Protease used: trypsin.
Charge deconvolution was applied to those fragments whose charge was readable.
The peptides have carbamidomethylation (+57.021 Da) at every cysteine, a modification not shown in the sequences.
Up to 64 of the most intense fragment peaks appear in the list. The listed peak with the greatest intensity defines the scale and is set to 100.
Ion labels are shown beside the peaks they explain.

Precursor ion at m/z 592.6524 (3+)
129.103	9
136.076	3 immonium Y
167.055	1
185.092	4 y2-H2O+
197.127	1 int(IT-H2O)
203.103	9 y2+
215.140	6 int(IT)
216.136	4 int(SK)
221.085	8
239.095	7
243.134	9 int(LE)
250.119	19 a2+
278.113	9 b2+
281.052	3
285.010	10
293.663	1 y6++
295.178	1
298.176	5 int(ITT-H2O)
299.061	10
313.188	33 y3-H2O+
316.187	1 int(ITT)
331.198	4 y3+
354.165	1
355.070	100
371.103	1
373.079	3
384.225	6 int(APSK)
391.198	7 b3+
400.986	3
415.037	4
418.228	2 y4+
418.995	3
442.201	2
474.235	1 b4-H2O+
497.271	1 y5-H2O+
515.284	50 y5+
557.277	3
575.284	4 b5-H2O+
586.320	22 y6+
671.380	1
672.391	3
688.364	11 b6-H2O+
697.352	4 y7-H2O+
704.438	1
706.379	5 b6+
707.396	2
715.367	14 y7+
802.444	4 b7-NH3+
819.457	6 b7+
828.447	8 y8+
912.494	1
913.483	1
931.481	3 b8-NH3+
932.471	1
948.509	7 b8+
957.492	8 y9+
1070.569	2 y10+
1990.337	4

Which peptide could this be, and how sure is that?
NYITTLLELEAPSKPS (99%)

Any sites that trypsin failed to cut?
There are none.

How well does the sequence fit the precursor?
The m/z should be 592.6524 in theory, so the error is +0.1 ppm.